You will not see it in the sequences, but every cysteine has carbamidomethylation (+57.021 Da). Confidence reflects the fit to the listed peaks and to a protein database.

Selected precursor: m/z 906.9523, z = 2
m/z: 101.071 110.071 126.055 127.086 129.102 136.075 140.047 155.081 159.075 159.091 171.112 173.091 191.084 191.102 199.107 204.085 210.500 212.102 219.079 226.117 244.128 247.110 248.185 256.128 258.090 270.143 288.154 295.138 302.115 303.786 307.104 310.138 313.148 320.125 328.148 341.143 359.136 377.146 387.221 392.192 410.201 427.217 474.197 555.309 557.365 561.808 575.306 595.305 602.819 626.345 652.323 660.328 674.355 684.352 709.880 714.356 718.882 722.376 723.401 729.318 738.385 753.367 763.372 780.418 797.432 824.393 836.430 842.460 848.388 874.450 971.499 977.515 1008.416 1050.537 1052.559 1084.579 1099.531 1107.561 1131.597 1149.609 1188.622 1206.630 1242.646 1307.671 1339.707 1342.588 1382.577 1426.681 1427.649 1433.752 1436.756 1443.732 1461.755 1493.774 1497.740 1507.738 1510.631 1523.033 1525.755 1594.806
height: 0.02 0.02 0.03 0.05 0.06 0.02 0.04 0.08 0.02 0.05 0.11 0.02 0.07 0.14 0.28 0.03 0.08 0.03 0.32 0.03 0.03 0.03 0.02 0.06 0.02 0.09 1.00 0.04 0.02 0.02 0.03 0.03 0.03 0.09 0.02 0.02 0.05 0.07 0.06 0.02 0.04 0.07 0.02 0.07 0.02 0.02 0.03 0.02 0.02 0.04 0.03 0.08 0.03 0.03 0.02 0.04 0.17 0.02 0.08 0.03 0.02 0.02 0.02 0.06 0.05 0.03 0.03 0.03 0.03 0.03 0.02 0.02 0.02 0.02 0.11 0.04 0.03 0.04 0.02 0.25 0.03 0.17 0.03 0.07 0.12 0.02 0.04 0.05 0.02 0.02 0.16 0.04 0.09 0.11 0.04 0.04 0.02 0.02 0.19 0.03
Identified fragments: b(2)-CH4SO (155.081), internal-TG (159.075), internal-PT-CO (171.112), y(2)-H2O (173.091), a(2) (191.084), y(2) (191.102), internal-PT (199.107), b(2) (219.079), b(3)-CH4SO (256.128), y(3)-H2O (270.143), y(3) (288.154), b(3)-H2O (302.115), internal-PTE-H2O (310.138), b(4)-CH4SO (313.148), b(3) (320.125), internal-PTE (328.148), b(4)-H2O (359.136), b(4) (377.146), y(4) (387.221), b(5)-CH4SO (410.201), internal-PTEV (427.217), b(5) (474.197), internal-PPGTLE (595.305), internal-PGTLEK (626.345), y(14)-H2O++ (709.880), y(7) (714.356), y(14)++ (718.882), b(8) (729.318), y(15)-H2O++ (738.385), b(15)++ (763.372), b(9)-H2O (824.393), y(8) (842.460), y(9) (971.499), y(10) (1084.579), b(11) (1099.531), y(12) (1242.646), y(13) (1339.707), b(14) (1426.681), y(14) (1436.756), b(15)-CH4SO (1461.755), y(15) (1493.774), b(15)-H2O (1507.738), b(15) (1525.755), y(16) (1594.806)
Shortlist:
- M[Oxidation]ATGPPGTLEKPTEVPTA, confident
Chemical formula: C78H129N19O28S; Cleavages seen: 12 of 17; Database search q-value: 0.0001; Source protein: Cytochrome c oxidase subunit 5B, mitochondrial-like (LOC116293576, A0A6P8HW62); Protein positions: 74-91; Neutral mass: 1811.890 Da; Specificity: one end was not made by the enzyme; Order not shown by the fragments: M1-A2, G7-T8, P12-E14, T17-A18

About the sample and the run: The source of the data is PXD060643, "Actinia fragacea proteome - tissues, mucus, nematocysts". The sample is from Actinia fragacea. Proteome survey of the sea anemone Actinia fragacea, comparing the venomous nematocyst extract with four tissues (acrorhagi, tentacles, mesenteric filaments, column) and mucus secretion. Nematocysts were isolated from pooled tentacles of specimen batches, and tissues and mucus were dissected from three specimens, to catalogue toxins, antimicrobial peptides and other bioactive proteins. Sample conditions: extract: SDT buffer protein extract, trypsin digest. Digestion was done with trypsin. How were the spectra acquired? On Q Exactive HF, using HCD.